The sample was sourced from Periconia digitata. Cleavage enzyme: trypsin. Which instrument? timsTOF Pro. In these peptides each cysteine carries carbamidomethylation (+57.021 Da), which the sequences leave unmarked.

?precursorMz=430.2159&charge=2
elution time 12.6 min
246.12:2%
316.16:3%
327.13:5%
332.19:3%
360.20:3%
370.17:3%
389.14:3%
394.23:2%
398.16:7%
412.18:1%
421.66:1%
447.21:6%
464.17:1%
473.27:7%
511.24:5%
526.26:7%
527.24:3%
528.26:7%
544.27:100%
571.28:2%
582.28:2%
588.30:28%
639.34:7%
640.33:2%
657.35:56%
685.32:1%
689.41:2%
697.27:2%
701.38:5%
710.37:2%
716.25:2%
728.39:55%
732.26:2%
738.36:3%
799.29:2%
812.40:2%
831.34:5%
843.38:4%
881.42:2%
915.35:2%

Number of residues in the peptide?
The peptide has 8 residues.

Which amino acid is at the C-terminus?
That is lysine (K).

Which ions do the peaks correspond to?
332.19 (y3+), 447.21 (y4+), 544.27 (y5+), 657.35 (y6+), 728.39 (y7+), 316.16 (b3+), 526.26 (y5-H2O+), 527.24 (y5-NH3+), 639.34 (y6-H2O+), 640.33 (y6-NH3+), 710.37 (y7-H2O+), 327.13 (int(PDN)), 398.16 (int(PDNA))

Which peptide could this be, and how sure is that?
- MALPDNAK: 0.99

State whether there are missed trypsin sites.
Zero.

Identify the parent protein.
Transcription factor CBF/NF-Y/archaeal histone domain-containing protein (PDIGIT_LOCUS2241, A0A9W4XES8), residues 56 to 63.

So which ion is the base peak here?
The identity of the m/z 544.27 peak is y5+: the last 5 residues (PDNAK), charge 1+.

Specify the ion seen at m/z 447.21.
Ion y4+ is the peak at m/z 447.21: the last 4 residues (DNAK), charge 1+.